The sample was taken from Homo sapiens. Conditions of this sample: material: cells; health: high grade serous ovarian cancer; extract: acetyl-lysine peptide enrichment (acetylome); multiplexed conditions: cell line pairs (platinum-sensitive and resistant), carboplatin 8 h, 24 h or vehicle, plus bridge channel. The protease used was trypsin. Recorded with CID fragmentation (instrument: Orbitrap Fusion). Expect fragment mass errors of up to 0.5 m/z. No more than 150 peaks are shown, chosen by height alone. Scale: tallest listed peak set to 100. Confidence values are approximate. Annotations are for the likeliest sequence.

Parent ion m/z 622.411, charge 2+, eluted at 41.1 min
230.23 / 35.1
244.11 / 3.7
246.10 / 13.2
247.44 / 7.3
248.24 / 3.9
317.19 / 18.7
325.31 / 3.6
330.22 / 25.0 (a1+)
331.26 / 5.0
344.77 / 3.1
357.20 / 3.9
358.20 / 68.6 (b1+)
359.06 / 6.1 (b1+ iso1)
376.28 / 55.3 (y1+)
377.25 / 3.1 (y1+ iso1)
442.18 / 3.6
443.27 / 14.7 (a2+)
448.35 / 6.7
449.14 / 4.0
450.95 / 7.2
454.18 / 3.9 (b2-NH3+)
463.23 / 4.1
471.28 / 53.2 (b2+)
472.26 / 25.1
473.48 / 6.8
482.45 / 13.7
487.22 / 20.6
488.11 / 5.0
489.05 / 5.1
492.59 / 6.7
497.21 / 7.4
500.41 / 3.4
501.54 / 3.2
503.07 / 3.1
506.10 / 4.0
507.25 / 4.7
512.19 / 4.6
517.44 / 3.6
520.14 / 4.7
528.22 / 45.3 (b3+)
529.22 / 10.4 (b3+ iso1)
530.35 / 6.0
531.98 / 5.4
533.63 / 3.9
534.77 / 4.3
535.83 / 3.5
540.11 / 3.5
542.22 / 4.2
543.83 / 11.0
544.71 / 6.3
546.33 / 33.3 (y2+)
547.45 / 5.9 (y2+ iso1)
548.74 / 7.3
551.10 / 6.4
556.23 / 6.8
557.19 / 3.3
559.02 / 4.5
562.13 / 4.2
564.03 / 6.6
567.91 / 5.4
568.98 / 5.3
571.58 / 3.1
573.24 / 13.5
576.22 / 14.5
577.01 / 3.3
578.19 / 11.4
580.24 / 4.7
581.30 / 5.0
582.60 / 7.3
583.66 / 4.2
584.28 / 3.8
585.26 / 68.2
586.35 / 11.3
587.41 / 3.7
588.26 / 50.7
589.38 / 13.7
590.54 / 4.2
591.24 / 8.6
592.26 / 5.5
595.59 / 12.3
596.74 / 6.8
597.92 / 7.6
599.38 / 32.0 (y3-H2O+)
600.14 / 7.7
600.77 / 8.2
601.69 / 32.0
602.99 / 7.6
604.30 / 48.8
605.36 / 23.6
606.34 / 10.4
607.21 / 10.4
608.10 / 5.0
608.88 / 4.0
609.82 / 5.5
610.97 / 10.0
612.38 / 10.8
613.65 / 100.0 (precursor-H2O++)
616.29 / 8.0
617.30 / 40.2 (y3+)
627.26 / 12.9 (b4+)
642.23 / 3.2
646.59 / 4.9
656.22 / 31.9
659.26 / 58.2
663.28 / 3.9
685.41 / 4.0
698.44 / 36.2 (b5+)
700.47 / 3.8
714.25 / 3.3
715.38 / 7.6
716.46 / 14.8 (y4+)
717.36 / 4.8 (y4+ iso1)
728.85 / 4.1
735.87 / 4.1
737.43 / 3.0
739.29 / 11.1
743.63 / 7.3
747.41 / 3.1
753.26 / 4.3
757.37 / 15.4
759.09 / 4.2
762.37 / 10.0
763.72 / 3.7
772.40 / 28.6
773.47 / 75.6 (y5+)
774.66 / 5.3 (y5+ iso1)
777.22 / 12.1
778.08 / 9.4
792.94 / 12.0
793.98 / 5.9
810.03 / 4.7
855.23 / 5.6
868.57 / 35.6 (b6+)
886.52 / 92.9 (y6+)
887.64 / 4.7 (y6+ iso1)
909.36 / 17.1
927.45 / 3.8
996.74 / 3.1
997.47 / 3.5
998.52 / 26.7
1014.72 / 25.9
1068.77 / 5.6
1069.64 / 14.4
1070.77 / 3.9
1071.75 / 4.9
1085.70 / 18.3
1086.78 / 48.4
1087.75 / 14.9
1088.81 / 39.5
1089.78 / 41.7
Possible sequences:
* [TMT6plex]-QLGVAK[Acetyl]K[TMT6plex] [99%]
Modified residues: a TMT 6/10/11-plex tag on the N-terminus, acetylation on K6 and a TMT 6/10/11-plex tag on K7
Molecular formula: C51[13C]8H104N12[15N]2O14
Theoretical neutral mass: 1242.8066 Da
Intensity explained: 37%
Backbone bonds with an ion: 6 of 6
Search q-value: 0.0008
Protein match: Amidophosphoribosyltransferase (PPAT, Q06203)
Residues: 366-372
Protein's organism: Homo sapiens
Residues the ladder does not order: none